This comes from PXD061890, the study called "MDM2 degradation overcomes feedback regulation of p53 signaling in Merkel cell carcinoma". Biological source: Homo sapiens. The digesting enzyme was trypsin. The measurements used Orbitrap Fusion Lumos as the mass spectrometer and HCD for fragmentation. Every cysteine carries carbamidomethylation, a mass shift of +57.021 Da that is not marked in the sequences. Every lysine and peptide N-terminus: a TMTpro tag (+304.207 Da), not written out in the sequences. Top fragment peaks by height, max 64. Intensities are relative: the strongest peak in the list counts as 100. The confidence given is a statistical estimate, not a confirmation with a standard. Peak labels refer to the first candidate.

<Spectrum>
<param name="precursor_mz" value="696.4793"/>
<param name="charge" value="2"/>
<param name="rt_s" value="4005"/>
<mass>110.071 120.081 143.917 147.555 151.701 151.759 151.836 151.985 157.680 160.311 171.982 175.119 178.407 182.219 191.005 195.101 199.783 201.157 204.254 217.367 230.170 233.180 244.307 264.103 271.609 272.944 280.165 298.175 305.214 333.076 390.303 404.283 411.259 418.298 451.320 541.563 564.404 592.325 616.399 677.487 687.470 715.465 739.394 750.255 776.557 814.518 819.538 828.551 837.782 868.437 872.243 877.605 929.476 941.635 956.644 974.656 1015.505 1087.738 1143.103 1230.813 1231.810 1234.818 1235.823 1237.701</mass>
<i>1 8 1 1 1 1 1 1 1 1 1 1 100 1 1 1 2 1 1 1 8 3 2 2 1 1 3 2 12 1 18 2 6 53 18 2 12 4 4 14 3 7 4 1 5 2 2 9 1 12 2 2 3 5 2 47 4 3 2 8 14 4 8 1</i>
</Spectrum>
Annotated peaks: 451.320 y1 +K; 564.404 y2 +L; 677.487 y3 +L; 776.557 y4 +V; 877.605 y5 +T; 974.656 y6 +P; 418.298 b1 +L; 616.399 b3 +PT; 715.465 b4 +V; 828.551 b5 +L; 941.635 b6 +L; 956.644 y6-H2O; 390.303 a1; 687.470 precursor-H2O(2+); 280.165 int(PTV-H2O); 298.175 int(PTV); 411.259 int(PTVL); 305.214 cleaved tag
Putative peptide: LPTVLLK, moderate, 80%; else LPTVLIK, very low, 20%
Observed mass: 1390.944 Da